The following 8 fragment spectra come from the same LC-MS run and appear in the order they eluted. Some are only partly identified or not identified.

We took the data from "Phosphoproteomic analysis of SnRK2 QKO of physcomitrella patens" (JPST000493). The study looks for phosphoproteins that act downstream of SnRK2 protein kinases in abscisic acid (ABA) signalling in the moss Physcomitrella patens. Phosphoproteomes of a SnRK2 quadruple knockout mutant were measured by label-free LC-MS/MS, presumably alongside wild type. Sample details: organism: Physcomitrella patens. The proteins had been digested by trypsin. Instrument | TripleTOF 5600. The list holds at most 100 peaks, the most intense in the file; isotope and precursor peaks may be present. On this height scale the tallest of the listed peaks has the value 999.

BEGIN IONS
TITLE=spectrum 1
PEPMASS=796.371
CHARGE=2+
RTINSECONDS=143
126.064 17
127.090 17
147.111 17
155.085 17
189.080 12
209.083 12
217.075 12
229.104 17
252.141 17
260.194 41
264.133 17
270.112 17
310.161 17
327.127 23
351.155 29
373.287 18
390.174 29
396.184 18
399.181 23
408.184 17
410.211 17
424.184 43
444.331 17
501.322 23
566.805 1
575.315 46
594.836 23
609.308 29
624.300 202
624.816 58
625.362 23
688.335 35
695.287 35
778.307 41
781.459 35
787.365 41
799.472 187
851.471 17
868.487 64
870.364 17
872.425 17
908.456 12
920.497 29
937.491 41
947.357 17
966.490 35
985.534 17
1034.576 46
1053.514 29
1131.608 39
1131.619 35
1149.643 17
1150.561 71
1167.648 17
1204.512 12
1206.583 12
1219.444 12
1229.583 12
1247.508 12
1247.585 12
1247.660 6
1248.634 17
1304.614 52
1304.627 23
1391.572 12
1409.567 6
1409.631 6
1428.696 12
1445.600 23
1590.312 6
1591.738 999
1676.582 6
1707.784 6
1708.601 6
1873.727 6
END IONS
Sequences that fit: {"ESAGPPSS(ph)PGGSGALLK": "95%"}
Order taken from the database: E1-S2, S7-S8, P9-G10, G11-A14
Peak assignments:
| m/z | ion |
|---|---|
| 147.111 | y1 |
| 260.194 | y2 |
| 270.112 | b3-H2O |
| 327.127 | b4-H2O |
| 373.287 | y3 |
| 424.184 | b5-H2O |
| 575.315 | y13-H3PO4 2+ |
| 624.300 | y13 2+ |
| 688.335 | y15 2+ |
| 695.287 | b8-H3PO4 |
| 781.459 | y9-H2O |
| 787.365 | precursor-H2O 2+ |
| 799.472 | y9 |
| 868.487 | y10-H3PO4 |
| 947.357 | b10 |
| 1053.514 | y11 |
| 1149.643 | y13-H3PO4 |
| 1150.561 | y12 |
| 1219.444 | b14 |
| 1229.583 | y13-H2O |
| 1247.585 | y13 |
| 1304.627 | y14 |
| 1591.738 | precursor |

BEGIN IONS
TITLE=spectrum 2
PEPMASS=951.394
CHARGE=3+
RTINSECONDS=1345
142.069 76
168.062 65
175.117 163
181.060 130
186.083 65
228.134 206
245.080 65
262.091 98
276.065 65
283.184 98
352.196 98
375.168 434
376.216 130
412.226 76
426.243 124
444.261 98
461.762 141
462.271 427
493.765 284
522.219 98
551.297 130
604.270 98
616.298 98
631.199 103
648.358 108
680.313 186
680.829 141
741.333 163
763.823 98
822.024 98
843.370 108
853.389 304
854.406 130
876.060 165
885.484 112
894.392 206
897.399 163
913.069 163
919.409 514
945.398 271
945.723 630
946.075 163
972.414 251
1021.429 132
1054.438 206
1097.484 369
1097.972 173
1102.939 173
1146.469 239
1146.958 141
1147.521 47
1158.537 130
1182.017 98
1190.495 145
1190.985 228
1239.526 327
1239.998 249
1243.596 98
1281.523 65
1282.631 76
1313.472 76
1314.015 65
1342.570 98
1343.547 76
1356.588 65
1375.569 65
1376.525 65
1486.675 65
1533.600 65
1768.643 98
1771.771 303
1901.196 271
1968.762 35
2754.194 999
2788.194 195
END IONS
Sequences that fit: {"LNM(ox)WSYGDVES(ph)DEEDTPRRPM(ox)GR": "85%"}
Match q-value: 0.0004
Order taken from the database: L1-N2, G7-D12, E13-D15, P17-G22
Peak assignments:
| m/z | ion |
|---|---|
| 175.117 | y1 |
| 228.134 | b2 |
| 375.168 | b3 |
| 412.226 | y4-CH4SO |
| 493.765 | y8 2+ |
| 680.313 | y11 2+ |
| 885.484 | y7 |
| 945.398 | precursor-H2O 3+ |
| 945.723 | precursor-NH3 3+ |
| 972.414 | y17-H3PO4 2+ |
| 1021.429 | y17 2+ |
| 1097.484 | y19-H3PO4 2+ |
| 1102.939 | y18 2+ |
| 1146.469 | y19 2+ |
| 1190.495 | y20-H3PO4 2+ |
| 1239.526 | y20 2+ |
| 1768.643 | b15-H3PO4 |
| 1771.771 | y15-H3PO4 |

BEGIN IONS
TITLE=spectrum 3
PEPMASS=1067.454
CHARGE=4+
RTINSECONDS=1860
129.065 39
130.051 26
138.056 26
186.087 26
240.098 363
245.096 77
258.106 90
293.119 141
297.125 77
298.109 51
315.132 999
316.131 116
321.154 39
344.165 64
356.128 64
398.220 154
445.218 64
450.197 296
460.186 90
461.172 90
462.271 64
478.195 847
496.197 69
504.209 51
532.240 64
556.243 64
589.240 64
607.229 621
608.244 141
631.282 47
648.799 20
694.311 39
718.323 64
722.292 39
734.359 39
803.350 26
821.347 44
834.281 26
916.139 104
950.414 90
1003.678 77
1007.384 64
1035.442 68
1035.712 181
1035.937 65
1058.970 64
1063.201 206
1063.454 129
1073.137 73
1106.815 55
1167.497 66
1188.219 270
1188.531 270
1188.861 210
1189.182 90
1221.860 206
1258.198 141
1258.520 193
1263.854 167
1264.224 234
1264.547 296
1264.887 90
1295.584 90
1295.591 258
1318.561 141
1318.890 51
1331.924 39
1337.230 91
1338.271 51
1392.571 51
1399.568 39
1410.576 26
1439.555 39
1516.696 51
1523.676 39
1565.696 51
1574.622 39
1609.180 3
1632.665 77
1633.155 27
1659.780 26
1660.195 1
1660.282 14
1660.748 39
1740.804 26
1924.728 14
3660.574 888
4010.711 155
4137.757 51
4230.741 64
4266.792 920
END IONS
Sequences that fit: {"(ac)-SQGYEPM(ox)VTS(ph)GEQQTGLTTAESADHIDPNSPSYHDGGHK": "30%", "(ac)-SQGYEPM(ox)VT(ph)SGEQQTGLTTAESADHIDPNSPSYHDGGHK": "20%", "(ac)-SQGYEPM(ox)VTSGEQQTGLT(ph)TAESADHIDPNSPSYHDGGHK": "10%", "(ac)-SQGYEPM(ox)VTSGEQQTGLTTAES(ph)ADHIDPNSPSYHDGGHK": "10%"}
Too few site-determining ions to place the modification firmly.
Peak assignments (best match):
| m/z | ion |
|---|---|
| 130.051 | b1 |
| 186.087 | int(QG) |
| 240.098 | b2-H2O |
| 245.096 | int(PM(ox)) |
| 258.106 | b2 |
| 297.125 | b3-H2O |
| 298.109 | b3-NH3 |
| 315.132 | b3 |
| 344.165 | int(PM(ox)V) |
| 398.220 | y4 |
| 450.197 | a4 |
| 460.186 | b4-H2O |
| 461.172 | b4-NH3 |
| 478.195 | b4 |
| 607.229 | b5 |
| 834.281 | b7-NH3 |
| 1058.970 | y20-NH3 2+ |
| 1063.201 | precursor-NH3 4+ |
| 1063.454 | precursor-NH3 4+ 13C |
| 1188.531 | y33 3+ |
| 1188.861 | y33 3+ 13C |
| 1263.854 | y35 3+ |
| 1295.584 | y12 |
| 1337.230 | y37 3+ |
| 1392.571 | y13-H2O |
| 1410.576 | y13 |
| 1516.696 | y29-NH3 2+ |
| 1523.676 | y14 |
| 1659.780 | y32-H3PO4 2+ |
| 1660.282 | y32-H3PO4 2+ 13C |
| 1660.748 | y15 |
| 3660.574 | y34 |
| 4137.757 | y38 |
| 4266.792 | precursor |

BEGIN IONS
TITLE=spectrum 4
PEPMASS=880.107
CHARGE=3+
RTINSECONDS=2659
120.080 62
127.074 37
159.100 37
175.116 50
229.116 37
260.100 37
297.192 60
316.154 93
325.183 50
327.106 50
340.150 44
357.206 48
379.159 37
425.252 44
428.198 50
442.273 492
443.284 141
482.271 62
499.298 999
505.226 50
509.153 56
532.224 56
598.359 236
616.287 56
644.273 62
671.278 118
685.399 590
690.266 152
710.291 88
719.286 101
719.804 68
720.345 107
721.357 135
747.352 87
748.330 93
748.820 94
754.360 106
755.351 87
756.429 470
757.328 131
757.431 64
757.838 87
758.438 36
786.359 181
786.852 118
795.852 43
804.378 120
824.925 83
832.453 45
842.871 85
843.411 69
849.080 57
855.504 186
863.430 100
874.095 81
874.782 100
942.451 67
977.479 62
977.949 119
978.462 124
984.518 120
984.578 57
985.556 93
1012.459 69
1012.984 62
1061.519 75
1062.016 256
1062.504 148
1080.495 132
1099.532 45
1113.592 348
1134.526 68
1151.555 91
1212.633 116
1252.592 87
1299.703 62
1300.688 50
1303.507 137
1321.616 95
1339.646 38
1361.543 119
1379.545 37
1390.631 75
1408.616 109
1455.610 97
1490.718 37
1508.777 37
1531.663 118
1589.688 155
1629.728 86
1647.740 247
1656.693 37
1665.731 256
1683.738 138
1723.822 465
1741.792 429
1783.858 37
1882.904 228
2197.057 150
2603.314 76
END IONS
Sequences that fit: {"AGTIM(ox)TLSSWSTSSVEEVASVGPGIR": "90%"}
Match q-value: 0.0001
Order taken from the database: A1-S11, S14-V15, P23-I25
Peak assignments:
| m/z | ion |
|---|---|
| 175.116 | y1 |
| 325.183 | b4-H2O |
| 425.252 | y4-NH3 |
| 442.273 | y4 |
| 482.271 | y5-NH3 |
| 499.298 | y5 |
| 598.359 | y6 |
| 685.399 | y7 |
| 756.429 | y8 |
| 757.431 | y8 13C |
| 758.438 | y8 13C2 |
| 855.504 | y9 |
| 874.095 | precursor-H2O 3+ |
| 1113.592 | y11 |
| 1151.555 | b11 |
| 1252.592 | b12 |
| 1299.703 | y13 |
| 1321.616 | b13-H2O |
| 1339.646 | b13 |
| 1408.616 | b14-H2O |
| 1882.904 | b18 |
| 2197.057 | b22 |

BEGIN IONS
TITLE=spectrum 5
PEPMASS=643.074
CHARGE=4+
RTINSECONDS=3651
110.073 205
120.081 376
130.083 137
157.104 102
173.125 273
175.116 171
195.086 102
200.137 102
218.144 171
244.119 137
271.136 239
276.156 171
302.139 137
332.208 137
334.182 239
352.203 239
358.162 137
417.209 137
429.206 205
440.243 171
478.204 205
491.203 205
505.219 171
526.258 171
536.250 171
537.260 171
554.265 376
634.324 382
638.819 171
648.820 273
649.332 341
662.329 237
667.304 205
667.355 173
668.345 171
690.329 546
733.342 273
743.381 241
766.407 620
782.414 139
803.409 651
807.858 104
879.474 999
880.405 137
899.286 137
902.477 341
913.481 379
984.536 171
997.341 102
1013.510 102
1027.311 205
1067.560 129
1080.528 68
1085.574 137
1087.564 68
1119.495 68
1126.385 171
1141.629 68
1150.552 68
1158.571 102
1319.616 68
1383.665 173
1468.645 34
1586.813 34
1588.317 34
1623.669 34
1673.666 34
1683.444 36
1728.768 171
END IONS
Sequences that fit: {"SDITHIVFATTSGVNM(ox)PGADHALAK": "90%"}
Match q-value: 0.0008
Order taken from the database: S1-H5, G13-M16, G18-K25
Peak assignments:
| m/z | ion |
|---|---|
| 110.073 | H immonium |
| 120.081 | F immonium |
| 334.182 | b6 2+ |
| 440.243 | y9 2+ |
| 478.204 | int(PGADH) |
| 536.250 | b5-H2O |
| 554.265 | b5 |
| 638.819 | precursor-NH3 4+ |
| 648.820 | y13 2+ |
| 649.332 | b6-H2O |
| 667.355 | b6 |
| 766.407 | b7 |
| 782.414 | y8 |
| 879.474 | y9 |
| 913.481 | b8 |
| 984.536 | b9 |
| 1067.560 | b10-H2O |
| 1085.574 | b10 |
| 1383.665 | y14 |

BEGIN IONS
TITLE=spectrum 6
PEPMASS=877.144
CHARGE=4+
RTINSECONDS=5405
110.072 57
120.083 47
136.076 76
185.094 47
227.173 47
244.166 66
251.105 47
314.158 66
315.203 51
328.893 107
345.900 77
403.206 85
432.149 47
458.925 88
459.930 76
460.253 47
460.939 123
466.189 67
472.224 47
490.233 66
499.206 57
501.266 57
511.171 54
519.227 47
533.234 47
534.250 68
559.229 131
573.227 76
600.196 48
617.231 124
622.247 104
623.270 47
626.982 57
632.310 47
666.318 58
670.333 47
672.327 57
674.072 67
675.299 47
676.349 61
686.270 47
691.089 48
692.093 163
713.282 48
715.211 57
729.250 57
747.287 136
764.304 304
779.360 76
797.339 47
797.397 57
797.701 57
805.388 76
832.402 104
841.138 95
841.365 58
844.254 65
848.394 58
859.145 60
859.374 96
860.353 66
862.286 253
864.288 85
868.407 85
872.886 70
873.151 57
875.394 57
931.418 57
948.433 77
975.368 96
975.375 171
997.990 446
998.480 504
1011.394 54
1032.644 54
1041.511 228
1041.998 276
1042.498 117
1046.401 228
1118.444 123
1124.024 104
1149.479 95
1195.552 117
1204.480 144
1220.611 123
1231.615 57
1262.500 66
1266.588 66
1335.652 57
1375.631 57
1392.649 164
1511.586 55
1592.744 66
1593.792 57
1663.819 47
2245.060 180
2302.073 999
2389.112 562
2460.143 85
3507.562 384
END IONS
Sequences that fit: {"NGS(ph)M(ox)TGAFLAASGYSPSFASLGDTNSLESHHAPK": "60%", "NGSM(ox)T(ph)GAFLAASGYSPSFASLGDTNSLESHHAPK": "40%"}
Too few site-determining ions to place the modification firmly.
Peak assignments (best match):
| m/z | ion |
|---|---|
| 110.072 | H immonium |
| 120.083 | F immonium |
| 136.076 | Y immonium |
| 185.094 | int(SP) |
| 244.166 | y2 |
| 251.105 | int(YS) |
| 315.203 | y3 |
| 403.206 | y7 2+ |
| 490.233 | int(PSFAS) |
| 617.231 | b7-H3PO4 |
| 676.349 | y6 |
| 715.211 | b7 |
| 764.304 | b8-H3PO4 |
| 805.388 | y7 |
| 832.402 | y16 2+ |
| 844.254 | b8-H2O |
| 862.286 | b8 |
| 872.886 | precursor-NH3 4+ |
| 948.433 | b10-H3PO4 |
| 975.368 | b9 |
| 997.990 | y19 2+ |
| 1041.511 | y20 2+ |
| 1046.401 | b10 |
| 1204.480 | b12 |
| 1220.611 | y11 |
| 1335.652 | y12 |
| 1375.631 | y13-NH3 |
| 1392.649 | y13 |
| 1511.586 | b15 |
| 1592.744 | y15 |
| 1663.819 | y16 |
| 2245.060 | y21 |
| 2302.073 | y22 |
| 2389.112 | y23 |
| 2460.143 | y24 |

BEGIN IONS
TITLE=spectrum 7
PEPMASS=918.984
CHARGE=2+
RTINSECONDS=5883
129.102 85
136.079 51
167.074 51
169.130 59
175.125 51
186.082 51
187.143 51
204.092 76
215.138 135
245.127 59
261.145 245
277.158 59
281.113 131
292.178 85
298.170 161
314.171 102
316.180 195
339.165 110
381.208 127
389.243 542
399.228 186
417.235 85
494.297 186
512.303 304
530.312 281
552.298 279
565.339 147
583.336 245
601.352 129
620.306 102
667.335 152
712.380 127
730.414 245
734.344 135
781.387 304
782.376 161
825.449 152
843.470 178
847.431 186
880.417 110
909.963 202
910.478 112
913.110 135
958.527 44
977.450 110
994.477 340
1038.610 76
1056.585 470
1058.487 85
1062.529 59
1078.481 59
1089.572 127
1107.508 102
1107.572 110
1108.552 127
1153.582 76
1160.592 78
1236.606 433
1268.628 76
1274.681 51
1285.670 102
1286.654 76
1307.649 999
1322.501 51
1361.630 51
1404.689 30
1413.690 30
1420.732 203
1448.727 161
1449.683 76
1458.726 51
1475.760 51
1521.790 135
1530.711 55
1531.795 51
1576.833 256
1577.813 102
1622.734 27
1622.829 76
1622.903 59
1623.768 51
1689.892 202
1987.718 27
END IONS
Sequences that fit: {"LTTTIATSNM(ox)HLFDKK": "90%"}
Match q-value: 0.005
Order taken from the database: L1-T2, T7-K16
Peak assignments:
| m/z | ion |
|---|---|
| 129.102 | y1-H2O |
| 187.143 | a2 |
| 215.138 | b2 |
| 298.170 | b3-H2O |
| 389.243 | a4 |
| 399.228 | b4-H2O |
| 417.235 | b4 |
| 512.303 | b5-H2O |
| 530.312 | b5 |
| 583.336 | b6-H2O |
| 601.352 | b6 |
| 909.963 | precursor-H2O 2+ |
| 910.478 | precursor-NH3 2+ |
| 1236.606 | y10 |
| 1307.649 | y11 |
| 1420.732 | y12 |
| 1521.790 | y13 |
| 1622.829 | y14 |

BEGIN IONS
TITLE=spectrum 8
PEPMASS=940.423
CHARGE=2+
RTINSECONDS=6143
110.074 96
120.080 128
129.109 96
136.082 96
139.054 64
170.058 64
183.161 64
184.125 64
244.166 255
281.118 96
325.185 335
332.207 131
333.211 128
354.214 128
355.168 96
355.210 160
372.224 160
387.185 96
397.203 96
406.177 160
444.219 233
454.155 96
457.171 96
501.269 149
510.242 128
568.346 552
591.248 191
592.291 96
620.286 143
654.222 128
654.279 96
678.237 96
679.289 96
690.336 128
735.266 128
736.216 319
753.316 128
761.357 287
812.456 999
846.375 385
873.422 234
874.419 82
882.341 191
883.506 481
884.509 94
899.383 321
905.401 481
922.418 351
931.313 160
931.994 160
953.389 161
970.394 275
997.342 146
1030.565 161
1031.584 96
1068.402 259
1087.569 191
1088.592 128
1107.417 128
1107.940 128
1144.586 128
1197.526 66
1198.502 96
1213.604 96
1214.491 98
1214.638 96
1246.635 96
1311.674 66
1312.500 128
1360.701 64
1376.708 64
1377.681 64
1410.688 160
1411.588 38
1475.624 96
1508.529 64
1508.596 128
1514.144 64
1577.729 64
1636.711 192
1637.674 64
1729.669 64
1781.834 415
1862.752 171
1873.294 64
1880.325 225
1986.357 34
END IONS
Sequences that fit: {"SGFNYS(ph)GGFAPFPVQPK": "85%", "S(ph)GFNYSGGFAPFPVQPK": "5%"}
Too few site-determining ions to place the modification firmly.
Order taken from the database: S1-N4, Y5-G8, P11-F12, P13-V14, P16-K17
Peak assignments (best match):
| m/z | ion |
|---|---|
| 120.080 | F immonium |
| 244.166 | y2 |
| 325.185 | int(PVQ) |
| 354.214 | y3-H2O |
| 372.224 | y3 |
| 406.177 | b4 |
| 568.346 | y5 |
| 812.456 | y7 |
| 883.506 | y8 |
| 884.509 | y8 13C |
| 899.383 | b9-H3PO4 |
| 970.394 | b10-H3PO4 |
| 997.342 | b9 |
| 1030.565 | y9 |
| 1068.402 | b10 |
| 1312.500 | b12 |
| 1376.708 | y13-H3PO4 |
| 1508.596 | b14 |
| 1636.711 | b15 |